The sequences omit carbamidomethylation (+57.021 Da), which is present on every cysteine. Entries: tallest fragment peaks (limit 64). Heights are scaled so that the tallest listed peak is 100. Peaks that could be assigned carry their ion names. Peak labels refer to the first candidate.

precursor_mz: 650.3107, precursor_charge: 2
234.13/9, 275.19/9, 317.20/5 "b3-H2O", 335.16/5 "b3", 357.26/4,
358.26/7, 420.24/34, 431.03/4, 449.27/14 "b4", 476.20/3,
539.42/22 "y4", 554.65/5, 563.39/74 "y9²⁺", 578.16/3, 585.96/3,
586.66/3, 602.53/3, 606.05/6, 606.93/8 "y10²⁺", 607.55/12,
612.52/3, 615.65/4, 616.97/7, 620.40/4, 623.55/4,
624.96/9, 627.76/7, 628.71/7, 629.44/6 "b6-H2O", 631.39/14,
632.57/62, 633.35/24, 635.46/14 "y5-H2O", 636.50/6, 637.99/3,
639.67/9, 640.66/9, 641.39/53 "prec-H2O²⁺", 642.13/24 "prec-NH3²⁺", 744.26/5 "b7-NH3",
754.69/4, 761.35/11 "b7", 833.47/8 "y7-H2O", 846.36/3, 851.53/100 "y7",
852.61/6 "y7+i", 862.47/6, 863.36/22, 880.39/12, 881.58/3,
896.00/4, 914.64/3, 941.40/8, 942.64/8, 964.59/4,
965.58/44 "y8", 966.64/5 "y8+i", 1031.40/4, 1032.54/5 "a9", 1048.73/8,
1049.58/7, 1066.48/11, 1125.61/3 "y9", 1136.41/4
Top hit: SSCNPTNLWSK[Label:13C(6)] (confident, 99%)
Modified residues: a heavy SILAC label on K11
Chemical formula: C48[13C]6H84N16O19S
Calculated mass: 1298.6021 Da
Bond coverage: 5 of 10
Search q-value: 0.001
Source protein: Transcriptional regulatory protein DOT6 (DOT6, P40059)
Location: 431-441
Organism: Saccharomyces cerevisiae
Neutral mass: 1298.607 Da
Residues the ladder does not order: P5-N7, L8-K11

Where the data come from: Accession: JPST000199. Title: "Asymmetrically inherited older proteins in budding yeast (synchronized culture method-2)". Sample: Saccharomyces cerevisiae. The study seeks yeast proteins whose older copies are preferentially retained by mother cells at division, which may contribute to replicative aging. Virgin G1 cells were grown through one synchronized cycle while newly synthesized proteins were labelled with stable-isotope amino acids; mother and daughter cells were then separated and their proteomes analysed in three datasets, each fractionated. Recorded for this sample: run type: fraction series; material: daughter cells; time: one synchronized cell cycle from virgin G1 cells; fraction: 20. Protease: trypsin. The mass spectrometer was LTQ Orbitrap. MS2 resolution: low (0.5 m/z tolerance).